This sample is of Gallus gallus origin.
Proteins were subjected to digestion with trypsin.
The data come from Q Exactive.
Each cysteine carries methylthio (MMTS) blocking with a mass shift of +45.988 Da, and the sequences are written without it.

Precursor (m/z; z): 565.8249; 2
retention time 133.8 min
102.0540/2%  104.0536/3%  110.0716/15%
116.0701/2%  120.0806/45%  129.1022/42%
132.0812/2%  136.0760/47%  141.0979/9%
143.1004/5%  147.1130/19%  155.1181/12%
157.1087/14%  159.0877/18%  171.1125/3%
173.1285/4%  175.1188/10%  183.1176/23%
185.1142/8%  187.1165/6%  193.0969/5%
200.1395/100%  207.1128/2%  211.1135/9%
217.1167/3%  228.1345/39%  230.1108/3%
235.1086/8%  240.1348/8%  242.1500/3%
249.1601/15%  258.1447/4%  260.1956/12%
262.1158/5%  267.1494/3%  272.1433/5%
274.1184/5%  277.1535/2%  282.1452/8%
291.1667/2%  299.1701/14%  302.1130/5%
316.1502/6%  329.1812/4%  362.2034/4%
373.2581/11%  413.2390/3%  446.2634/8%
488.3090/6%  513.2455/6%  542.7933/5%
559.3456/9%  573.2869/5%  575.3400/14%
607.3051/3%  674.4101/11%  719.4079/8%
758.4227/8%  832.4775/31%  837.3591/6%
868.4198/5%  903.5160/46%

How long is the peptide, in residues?
Length: 11 residues.

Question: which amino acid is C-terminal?
That is lysine (K).

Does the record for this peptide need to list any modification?
The answer is no.

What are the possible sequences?
NLASAVSDLLK
Reliability: 99%

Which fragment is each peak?
| m/z | ion |
|---|---|
| 129.1022 | y1-H2O |
| 147.1130 | y1 |
| 171.1125 | internal AV |
| 200.1395 | a2 |
| 228.1345 | b2 |
| 240.1348 | internal SAV-H2O |
| 258.1447 | internal SAV |
| 260.1956 | y2 |
| 282.1452 | b3-NH3 |
| 299.1701 | b3 |
| 316.1502 | internal SDL |
| 329.1812 | internal ASAV |
| 488.3090 | y4 |
| 575.3400 | y5 |
| 674.4101 | y6 |
| 832.4775 | y8 |
| 903.5160 | y9 |

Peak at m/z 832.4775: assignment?
The ion at m/z 832.4775 is y8, corresponding to the last 8 residues (SAVSDLLK), charge 1+.

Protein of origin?
Talin-1 (TLN1, P54939), residues 614 to 624.

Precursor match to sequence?
By calculation the m/z is 565.8244, which means an error of +0.8 ppm.

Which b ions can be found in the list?
b2 and b3.